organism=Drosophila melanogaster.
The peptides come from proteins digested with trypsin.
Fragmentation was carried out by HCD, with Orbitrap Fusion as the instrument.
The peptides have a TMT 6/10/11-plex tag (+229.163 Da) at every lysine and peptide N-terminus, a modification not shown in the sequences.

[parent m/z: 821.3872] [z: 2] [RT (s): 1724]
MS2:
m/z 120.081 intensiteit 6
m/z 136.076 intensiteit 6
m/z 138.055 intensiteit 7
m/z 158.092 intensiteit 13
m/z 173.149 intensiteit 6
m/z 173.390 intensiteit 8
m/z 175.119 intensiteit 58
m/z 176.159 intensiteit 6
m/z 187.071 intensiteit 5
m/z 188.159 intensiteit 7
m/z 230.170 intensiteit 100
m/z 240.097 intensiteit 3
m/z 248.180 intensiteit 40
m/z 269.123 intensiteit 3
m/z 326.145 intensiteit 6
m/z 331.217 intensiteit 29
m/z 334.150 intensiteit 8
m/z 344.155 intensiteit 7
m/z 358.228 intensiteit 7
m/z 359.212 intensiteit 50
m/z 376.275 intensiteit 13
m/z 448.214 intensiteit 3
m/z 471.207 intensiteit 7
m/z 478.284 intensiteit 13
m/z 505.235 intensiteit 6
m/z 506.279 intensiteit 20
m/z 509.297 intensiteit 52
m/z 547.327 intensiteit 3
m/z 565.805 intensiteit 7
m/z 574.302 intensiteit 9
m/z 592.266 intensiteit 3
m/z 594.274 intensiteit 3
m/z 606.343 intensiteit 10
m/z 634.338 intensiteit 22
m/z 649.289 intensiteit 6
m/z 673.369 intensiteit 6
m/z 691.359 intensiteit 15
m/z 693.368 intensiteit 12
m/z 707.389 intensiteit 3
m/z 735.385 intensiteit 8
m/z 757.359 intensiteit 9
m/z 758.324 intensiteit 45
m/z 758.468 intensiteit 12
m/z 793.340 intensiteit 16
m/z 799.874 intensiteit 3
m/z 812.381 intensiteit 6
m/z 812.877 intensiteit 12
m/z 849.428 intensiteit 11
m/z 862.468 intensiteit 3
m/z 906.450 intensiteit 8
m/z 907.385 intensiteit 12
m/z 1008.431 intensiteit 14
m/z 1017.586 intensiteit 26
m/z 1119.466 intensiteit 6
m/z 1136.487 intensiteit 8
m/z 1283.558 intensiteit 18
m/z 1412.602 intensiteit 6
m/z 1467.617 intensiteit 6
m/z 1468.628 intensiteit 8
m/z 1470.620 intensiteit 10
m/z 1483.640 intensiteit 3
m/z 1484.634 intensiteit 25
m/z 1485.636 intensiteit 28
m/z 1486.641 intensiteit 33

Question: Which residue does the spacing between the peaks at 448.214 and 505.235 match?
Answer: The step is 57.021; glycine (G) has residue mass 57.021 and matches it.

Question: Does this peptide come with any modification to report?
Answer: No modification to report.

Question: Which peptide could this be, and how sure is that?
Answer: EFQTNGSGSGSGER, probability 99%

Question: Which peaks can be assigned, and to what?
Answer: 120.081 [Imm-F], 158.092 [y1-17], 175.119 [y1], 230.170 [cleaved tag], 331.217 [a1], 344.155 [y3-17], 359.212 [b1], 448.214 [y4], 478.284 [a2], 505.235 [y5], 506.279 [b2], 592.266 [y6], 606.343 [a3], 634.338 [b3], 649.289 [y7], 707.389 [a4], 735.385 [b4], 793.340 [y9], 812.381 [prec-18(2+)], 812.877 [prec-17(2+)], 849.428 [b5], 906.450 [b6], 907.385 [y10], 1008.431 [y11], 1119.466 [y12-17], 1136.487 [y12], 1283.558 [y13]

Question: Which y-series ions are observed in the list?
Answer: y1, y4, y5, y6, y7, y9, y10, y11, y12 and y13.